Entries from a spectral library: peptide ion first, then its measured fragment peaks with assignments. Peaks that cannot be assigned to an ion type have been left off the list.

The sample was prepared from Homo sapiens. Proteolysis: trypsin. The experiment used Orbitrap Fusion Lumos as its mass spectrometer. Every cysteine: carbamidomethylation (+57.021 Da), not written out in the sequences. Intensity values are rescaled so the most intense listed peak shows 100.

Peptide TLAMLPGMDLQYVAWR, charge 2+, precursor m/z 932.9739
155.081,"1.4" PG internal
175.090,"2.7" AM-CO internal
175.119,"3.6" y1
187.144,"10.6" a2
197.127,"1.0" b2-H2O
203.085,"3.1" AM internal
215.139,"14.9" b2
268.165,"3.1" b3-H2O
286.176,"40.9" b3
316.168,"2.4" LAM internal
361.198,"2.5" y2
389.222,"3.5" a4
399.206,"5.1" b4-H2O
401.149,"3.3" PGMD internal
417.217,"10.2" b4
432.236,"5.4" y3
502.305,"2.5" a5
512.291,"2.1" b5-H2O
514.233,"1.6" PGMDL internal
530.299,"1.6" b5
531.300,"2.5" y4
642.292,"1.6" PGMDLQ internal
668.330,"8.6" y11++
694.367,"3.7" y5
724.876,"1.1" y12++
822.424,"4.1" y6
935.510,"13.3" y7
1050.536,"5.6" y8
1181.579,"2.7" y9
1238.595,"7.9" y10
1318.632,"2.5" y11-NH3
1335.650,"100.0" y11
1448.732,"7.1" y12
1579.781,"2.9" y13
1650.806,"2.3" y14
Confidence: 99%

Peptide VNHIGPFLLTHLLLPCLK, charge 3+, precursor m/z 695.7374
197.091,"5.8" b2-NH3
223.154,"20.7" HI-CO internal
233.164,"11.0" FL-CO internal
251.149,"14.4" HI internal
252.108,"10.6" NH internal
258.089,"18.4" PC internal
260.195,"11.6" y2
261.159,"6.9" FL internal
302.149,"11.5" GPF internal
333.166,"13.3" b3-H2O
334.150,"10.3" b3-NH3
351.176,"61.7" b3
365.191,"8.9" NHI internal
371.174,"13.1" LPC internal
415.234,"8.7" IGPF internal
464.260,"14.6" b4
497.296,"12.2" y8++
517.278,"100.0" y4
521.281,"7.5" b5
547.822,"6.5" y9++
615.340,"7.7" b11++
624.700,"11.3" y16+++
630.363,"24.4" y5
671.889,"7.1" b12++
728.418,"8.1" b13++
743.446,"30.2" y6
765.403,"8.7" b7
784.968,"5.8" b14++
811.473,"18.6" y14++
811.973,"26.4" y14++ iso1
856.529,"27.0" y7
878.484,"8.8" b8
991.572,"9.2" b9
993.584,"23.6" y8
1074.601,"10.3" b10-H2O
1092.616,"7.0" b10
1094.630,"18.3" y9
1207.710,"11.0" y10
Confidence: 99%

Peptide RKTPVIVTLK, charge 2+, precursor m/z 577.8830
129.102,"64.4" y1-H2O
130.085,"36.1" y1-NH3
147.112,"100.0" y1
260.197,"65.6" y2
361.244,"73.9" y3
439.285,"15.3" b8-H2O++
448.290,"34.0" b8++
460.316,"28.9" y4
568.879,"29.6" prec-H2O++
569.374,"30.8" prec-NH3++
582.374,"16.1" b5
667.459,"16.2" a6
695.459,"48.7" b6
766.533,"35.8" a7
794.527,"70.5" b7
877.563,"35.5" b8-H2O
895.574,"58.9" b8
1008.662,"56.2" b9
Confidence: 99%

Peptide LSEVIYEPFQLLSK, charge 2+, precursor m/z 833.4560
173.128,"16.4" a2
183.112,"46.7" b2-H2O
185.164,"8.0" VI-CO internal
199.070,"10.2" SE-H2O internal
201.123,"36.3" b2
211.108,"6.4" EV-H2O internal
213.159,"7.7" VI internal
217.081,"25.8" SE internal
229.118,"16.3" EV internal
234.144,"17.5" y2
245.127,"6.1" PF internal
249.159,"9.3" IY-CO internal
276.134,"7.9" FQ internal
277.153,"6.6" IY internal
293.112,"11.1" YE internal
298.139,"8.9" SEV-H2O internal
312.155,"90.5" b3-H2O
316.150,"48.6" SEV internal
330.166,"64.5" b3
342.202,"6.9" EVI internal
347.228,"12.8" y3
373.187,"57.3" PFQ internal
401.239,"33.5" a4
406.196,"7.0" IYE internal
411.224,"13.9" b4-H2O
429.234,"55.2" b4
460.312,"23.3" y4
486.271,"41.3" PFQL internal
514.323,"9.2" a5
542.315,"6.2" b5
588.372,"11.1" y5
599.353,"16.6" PFQLL internal
735.437,"8.3" y6
815.469,"6.3" y7-NH3
943.521,"18.5" y8-H2O
961.531,"39.3" y8
1124.598,"100.0" y9
1237.681,"57.0" y10
1336.748,"9.7" y11
Confidence: 99%

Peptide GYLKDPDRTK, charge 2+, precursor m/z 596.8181
129.102,"98.9" y1-H2O
130.085,"9.0" y1-NH3
136.074,"9.7" Imm-Y
147.112,"16.3" y1
193.096,"26.6" a2
221.091,"24.9" b2
242.185,"19.1" LK internal
430.239,"14.7" y7++
486.775,"18.2" y8++
577.292,"27.4" b5
616.341,"100.0" y5
731.368,"42.3" y6
859.460,"41.4" y7
Confidence: 99%